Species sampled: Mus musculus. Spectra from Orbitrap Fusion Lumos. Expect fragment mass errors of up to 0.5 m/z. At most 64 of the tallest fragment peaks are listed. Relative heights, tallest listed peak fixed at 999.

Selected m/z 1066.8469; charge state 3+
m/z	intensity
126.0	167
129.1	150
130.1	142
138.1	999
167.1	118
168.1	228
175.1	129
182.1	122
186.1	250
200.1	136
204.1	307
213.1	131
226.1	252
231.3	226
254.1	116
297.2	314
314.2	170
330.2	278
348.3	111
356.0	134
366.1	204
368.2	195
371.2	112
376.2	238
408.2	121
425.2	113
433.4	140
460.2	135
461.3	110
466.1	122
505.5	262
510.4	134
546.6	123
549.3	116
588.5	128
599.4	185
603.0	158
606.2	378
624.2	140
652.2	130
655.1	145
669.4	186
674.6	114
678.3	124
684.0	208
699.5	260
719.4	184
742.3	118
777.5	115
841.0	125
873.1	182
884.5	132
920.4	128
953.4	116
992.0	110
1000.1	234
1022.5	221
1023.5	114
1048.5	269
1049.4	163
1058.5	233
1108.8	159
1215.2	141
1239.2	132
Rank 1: none found
Measured neutral mass: 3197.519 Da